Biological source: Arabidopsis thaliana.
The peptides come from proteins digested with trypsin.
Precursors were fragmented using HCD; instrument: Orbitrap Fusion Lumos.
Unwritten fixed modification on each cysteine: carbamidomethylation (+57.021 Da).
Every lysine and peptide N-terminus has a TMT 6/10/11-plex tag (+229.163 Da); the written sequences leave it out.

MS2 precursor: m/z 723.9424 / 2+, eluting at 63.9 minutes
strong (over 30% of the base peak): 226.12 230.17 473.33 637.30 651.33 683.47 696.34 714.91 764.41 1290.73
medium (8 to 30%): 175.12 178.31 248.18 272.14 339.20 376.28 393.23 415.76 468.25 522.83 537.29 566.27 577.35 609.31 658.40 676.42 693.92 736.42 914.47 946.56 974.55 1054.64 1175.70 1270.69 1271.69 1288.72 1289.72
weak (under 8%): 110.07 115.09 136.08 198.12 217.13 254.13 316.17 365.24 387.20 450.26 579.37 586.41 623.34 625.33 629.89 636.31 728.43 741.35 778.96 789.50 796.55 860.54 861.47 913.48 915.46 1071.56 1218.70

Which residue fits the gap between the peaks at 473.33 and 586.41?
Gap of 113.08 observed, consistent with residue mass 113.08 for leucine or isoleucine (L/I).

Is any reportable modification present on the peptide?
The answer is no.

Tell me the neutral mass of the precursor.
(m/z − 1.00728) × 2 = 1445.870 Da.

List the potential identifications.
YGSNLPLPK
How sure: almost certain

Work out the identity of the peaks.
376.28,y1
473.33,y2
586.41,y3
683.47,y4
796.55,y5
1054.64,y8
393.23,b1
450.26,b2
537.29,b3
651.33,b4
764.41,b5
861.47,b6
974.55,b7
365.24,a1
623.34,a4
736.42,a5
946.56,a7
136.08,Y immonium
230.17,cleaved tag

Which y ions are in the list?
y1, y2, y3, y4, y5 and y8.

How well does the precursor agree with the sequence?
Calc. m/z 723.9397, error +3.8 ppm.

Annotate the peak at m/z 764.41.
The annotation at m/z 764.41 is b5, which stands for the first 5 residues (YGSNL), charge 1+.

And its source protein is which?
Heme-binding-like protein At3g10130, chloroplastic (At3g10130, Q9SR77), residues 220 to 228; it is shared, with other genes numbering 2.